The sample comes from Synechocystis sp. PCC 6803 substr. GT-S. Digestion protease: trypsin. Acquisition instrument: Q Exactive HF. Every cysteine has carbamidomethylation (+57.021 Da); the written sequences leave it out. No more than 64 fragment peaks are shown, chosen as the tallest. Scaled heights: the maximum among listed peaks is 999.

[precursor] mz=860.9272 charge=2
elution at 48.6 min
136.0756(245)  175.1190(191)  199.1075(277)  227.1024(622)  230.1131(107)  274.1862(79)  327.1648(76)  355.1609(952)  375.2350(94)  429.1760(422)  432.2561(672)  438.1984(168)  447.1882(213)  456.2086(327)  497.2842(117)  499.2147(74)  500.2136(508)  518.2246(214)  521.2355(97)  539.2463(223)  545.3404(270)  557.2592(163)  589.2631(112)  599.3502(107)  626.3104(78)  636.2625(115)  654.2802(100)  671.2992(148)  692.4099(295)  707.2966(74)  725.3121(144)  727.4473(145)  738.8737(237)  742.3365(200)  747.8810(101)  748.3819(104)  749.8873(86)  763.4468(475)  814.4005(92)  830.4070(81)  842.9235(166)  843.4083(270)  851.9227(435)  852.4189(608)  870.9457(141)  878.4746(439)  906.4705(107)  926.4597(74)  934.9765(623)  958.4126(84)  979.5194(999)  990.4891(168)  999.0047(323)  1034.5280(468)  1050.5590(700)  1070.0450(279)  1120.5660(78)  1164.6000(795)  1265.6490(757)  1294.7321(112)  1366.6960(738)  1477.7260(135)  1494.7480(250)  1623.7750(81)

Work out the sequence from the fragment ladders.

Precursor neutral mass is 1719.840 Da (m/z 860.9272, charge state 2+).

The y series is read from the C-terminus and starts from water plus a proton (19.018):
y1 175.1190: +156.1012 = R
y2 274.1862: +99.0672 = V
y3 375.2350: +101.0488 = T
y4 432.2561: +57.0211 = G
y5 545.3404: +113.0843 = L/I
y6 692.4099: +147.0695 = F
y7 763.4468: +71.0369 = A
y8 878.4746: +115.0278 = D
y9 979.5194: +101.0448 = T
y10 1050.5590: +71.0396 = A
y11 1164.6000: +114.0410 = N
y12 1265.6490: +101.0490 = T
y13 1366.6960: +101.0470 = T
y14 1494.7480: +128.0520 = Q
Gap from the last y ion to MH+: 226.10 = tentatively E + P, order unknown

From a start of one proton (1.007), the b ions read from the N-terminal end:
b2 227.1024: +226.0951 = tentatively E + P, order unknown
b3 355.1609: +128.0585 = Q
b4 456.2086: +101.0477 = T
b5 557.2592: +101.0506 = T
b6 671.2992: +114.0400 = N
b7 742.3365: +71.0373 = A
b9 958.4126: +216.0761 = tentatively D + T, or E + S, order unknown

The steps fix {226.0951}QTTNATDAFLGTVR, where a mass stands for residues that they leave open. Each L may be isoleucine.

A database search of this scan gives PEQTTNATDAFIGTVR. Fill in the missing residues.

- PE: calculated 226.095, observed 226.0951
Its calculated mass is 1719.843 Da, and the precursor gives 1719.840.

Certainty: 0.99
Matched peaks: y1 at 175.1190; y2 at 274.1862; y3 at 375.2350; y4 at 432.2561; y5 at 545.3404; y6 at 692.4099; y7 at 763.4468; y8 at 878.4746; y9 at 979.5194; y10 at 1050.5590; y11 at 1164.6000; y12 at 1265.6490; y13 at 1366.6960; y14 at 1494.7480; y14²⁺ at 747.8810; b2 at 227.1024; b3 at 355.1609; b4 at 456.2086; b5 at 557.2592; b6 at 671.2992; b7 at 742.3365; b9 at 958.4126; y14-NH3 at 1477.7260; y14-H2O²⁺ at 738.8737; b4-H2O at 438.1984; b5-H2O at 539.2463; b7-NH3 at 725.3121; a2 at 199.1075; a3 at 327.1648; precursor-H2O²⁺ at 851.9227; precursor-NH3²⁺ at 852.4189; int. QT at 230.1131; y14²⁺ isotope at 748.3819